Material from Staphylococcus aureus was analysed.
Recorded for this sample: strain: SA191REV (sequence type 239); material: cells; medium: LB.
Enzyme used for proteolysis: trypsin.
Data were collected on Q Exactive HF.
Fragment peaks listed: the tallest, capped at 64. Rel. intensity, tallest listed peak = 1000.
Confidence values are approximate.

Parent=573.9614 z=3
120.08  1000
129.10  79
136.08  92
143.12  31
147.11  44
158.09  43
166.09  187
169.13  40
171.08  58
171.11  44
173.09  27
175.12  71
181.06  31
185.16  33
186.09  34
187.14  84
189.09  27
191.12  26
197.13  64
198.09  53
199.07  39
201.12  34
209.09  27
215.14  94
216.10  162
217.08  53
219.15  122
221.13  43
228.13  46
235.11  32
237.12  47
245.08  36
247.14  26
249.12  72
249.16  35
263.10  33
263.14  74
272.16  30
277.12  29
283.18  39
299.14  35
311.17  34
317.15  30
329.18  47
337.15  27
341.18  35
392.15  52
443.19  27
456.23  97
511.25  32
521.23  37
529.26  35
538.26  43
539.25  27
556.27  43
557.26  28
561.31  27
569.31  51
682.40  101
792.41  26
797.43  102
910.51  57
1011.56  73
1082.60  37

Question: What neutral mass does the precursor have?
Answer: 1718.862 Da, from (m/z − 1.00728) × 3.

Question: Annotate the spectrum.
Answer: y1+ +R at 175.12, y4+ +SHG at 456.23, y5+ +I at 569.31, y6+ +L at 682.40, y7+ +D at 797.43, y8+ +L at 910.51, y9+ +T at 1011.56, y10+ +A at 1082.60, b2+ +VF at 247.14, y1-NH3+ at 158.09, a2+ at 219.15, internal-AT at 173.09, internal-TL-CO at 187.14, internal-TL-H2O at 197.13, internal-IS at 201.12, internal-TL at 215.14, internal-ED-CO at 217.08, internal-DF-CO at 235.11, internal-ED at 245.08, internal-FE-CO at 249.12, internal-DF at 263.10, internal-FE at 277.12, internal-FED at 392.15, Imm-F at 120.08

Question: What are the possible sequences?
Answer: VFEDFATLDLISHGR
Certainty: 99%